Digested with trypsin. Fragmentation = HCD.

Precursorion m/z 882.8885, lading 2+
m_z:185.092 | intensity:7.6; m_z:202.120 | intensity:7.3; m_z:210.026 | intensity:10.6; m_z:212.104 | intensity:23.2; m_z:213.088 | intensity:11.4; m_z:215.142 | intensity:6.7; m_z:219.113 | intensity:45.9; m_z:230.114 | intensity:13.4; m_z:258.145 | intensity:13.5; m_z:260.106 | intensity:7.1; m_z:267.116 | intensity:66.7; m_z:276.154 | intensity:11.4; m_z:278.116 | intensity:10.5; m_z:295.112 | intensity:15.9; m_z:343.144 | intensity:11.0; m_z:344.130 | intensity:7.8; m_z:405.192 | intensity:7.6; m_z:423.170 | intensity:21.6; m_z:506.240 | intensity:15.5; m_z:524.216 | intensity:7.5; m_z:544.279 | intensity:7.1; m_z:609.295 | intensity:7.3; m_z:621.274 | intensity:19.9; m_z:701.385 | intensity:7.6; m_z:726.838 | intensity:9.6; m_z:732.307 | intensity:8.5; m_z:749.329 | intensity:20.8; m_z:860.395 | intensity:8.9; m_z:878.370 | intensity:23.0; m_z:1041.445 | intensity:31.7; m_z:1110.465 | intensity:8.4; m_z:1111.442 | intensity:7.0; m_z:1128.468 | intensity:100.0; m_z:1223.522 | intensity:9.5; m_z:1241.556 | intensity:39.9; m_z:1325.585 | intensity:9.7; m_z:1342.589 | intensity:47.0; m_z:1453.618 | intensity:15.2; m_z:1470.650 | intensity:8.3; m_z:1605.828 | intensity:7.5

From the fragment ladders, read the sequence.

The precursor at m/z 882.8885 with charge 2+ has a neutral mass of 1763.762 Da.

y-ion ladder, read starting at the C-terminus, from H2O plus a proton (19.018):
y2 276.154: +257.136 = a mass that would fit A + W, or E + K, or R + T
y3 405.192: +129.038 = E
y4 506.240: +101.048 = T
y5 621.274: +115.034 = D
y6 749.329: +128.055 = Q
y7 878.370: +129.041 = E
y8 1041.445: +163.075 = Y
y9 1128.468: +87.023 = S
y10 1241.556: +113.088 = L/I
y11 1342.589: +101.033 = T
y12 1470.650: +128.061 = Q
Taking the last y ion from MH+ leaves 294.12 = a mass that would fit F + F, or F + M(+15.99), or M + Y

The b series goes from the N-terminus, and its starting value is a proton (1.007):
b2 295.112: +294.105 = a mass that would fit F + M(+15.99), or M + Y
b3 423.170: +128.058 = Q
b4 524.216: +101.046 = T

So far the sequence reads [294.105 Da]QTLSYEQDTE[257.136 Da], with masses in place of the unread parts. L is written for L/I.

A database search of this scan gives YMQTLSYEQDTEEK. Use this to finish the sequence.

YM accounts for the 294.105 gap (calc. 294.104).
EK accounts for the 257.136 gap (calc. 257.138).
Its calculated mass is 1763.756 Da, and the precursor gives 1763.762.

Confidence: 0.99
Matched peaks: 276.154 [y2], 405.192 [y3], 506.240 [y4], 621.274 [y5], 749.329 [y6], 878.370 [y7], 1041.445 [y8], 1128.468 [y9], 1241.556 [y10], 1342.589 [y11], 1470.650 [y12], 295.112 [b2], 423.170 [b3], 524.216 [b4], 258.145 [y2-18], 732.307 [y6-17], 1110.465 [y9-18], 1111.442 [y9-17], 1223.522 [y10-18], 1325.585 [y11-17], 1453.618 [y12-17], 726.838 [y12-18^2+], 267.116 [a2], 202.120 [internal QT-28], 212.104 [internal QT-18], 230.114 [internal QT], 260.106 [internal MQ]